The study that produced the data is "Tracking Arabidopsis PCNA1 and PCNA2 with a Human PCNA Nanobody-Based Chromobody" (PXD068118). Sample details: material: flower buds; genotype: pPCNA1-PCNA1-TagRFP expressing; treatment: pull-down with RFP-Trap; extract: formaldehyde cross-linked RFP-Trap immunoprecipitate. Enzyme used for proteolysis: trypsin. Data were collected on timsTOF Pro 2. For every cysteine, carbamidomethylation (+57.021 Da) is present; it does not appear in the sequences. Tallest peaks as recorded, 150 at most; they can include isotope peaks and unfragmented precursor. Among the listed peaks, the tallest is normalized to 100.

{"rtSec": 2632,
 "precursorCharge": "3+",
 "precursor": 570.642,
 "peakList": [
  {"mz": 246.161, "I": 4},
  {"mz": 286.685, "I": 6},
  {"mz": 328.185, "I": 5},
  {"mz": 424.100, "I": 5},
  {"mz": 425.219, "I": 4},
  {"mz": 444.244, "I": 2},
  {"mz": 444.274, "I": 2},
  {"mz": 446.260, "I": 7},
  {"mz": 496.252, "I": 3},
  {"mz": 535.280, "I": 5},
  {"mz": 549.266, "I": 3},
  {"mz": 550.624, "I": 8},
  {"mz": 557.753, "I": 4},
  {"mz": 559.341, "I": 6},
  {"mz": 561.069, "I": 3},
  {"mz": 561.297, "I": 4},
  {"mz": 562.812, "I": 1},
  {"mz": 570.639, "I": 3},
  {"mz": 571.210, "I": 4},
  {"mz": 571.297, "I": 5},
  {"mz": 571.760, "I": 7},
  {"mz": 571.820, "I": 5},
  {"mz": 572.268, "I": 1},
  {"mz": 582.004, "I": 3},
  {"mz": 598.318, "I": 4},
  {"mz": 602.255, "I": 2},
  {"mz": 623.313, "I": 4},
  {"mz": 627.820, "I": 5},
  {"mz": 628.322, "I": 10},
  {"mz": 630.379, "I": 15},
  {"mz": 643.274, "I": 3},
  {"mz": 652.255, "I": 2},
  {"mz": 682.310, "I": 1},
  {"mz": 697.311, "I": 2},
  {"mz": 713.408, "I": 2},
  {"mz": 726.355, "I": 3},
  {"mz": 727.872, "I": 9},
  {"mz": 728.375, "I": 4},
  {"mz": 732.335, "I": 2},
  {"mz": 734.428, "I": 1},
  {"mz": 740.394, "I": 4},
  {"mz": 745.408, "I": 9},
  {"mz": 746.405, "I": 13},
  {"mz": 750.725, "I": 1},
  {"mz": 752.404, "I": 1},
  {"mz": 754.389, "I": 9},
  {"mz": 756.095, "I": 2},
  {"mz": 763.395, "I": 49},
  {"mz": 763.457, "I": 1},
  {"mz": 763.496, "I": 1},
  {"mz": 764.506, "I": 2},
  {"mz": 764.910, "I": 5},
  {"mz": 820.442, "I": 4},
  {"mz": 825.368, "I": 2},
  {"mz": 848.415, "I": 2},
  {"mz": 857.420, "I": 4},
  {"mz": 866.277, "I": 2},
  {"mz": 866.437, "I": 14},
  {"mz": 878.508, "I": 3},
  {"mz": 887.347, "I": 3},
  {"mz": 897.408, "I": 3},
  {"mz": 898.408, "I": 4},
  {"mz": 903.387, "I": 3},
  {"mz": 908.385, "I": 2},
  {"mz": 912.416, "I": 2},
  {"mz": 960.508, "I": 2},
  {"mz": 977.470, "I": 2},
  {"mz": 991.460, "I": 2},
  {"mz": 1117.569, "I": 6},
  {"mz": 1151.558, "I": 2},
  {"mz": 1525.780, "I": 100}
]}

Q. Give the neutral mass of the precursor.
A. Mass (neutral) 1708.904 Da, computed as (m/z − 1.00728) × 3.

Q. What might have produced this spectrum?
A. {"ALASLHSADVDAIGLEK": "very high, 99%"}

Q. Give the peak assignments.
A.
  1525.78 y15+
  763.40 y15++
  630.38 y6+
  866.44 b9+
  745.41 y7+
  754.39 y15-H2O++
  727.87 y14++
  446.26 y4+
  559.34 y5+
  1117.57 y11+
  627.82 y12++
  728.38 y14++ M+1
  570.64 p+++
  848.42 b9-H2O+
  1151.56 b12+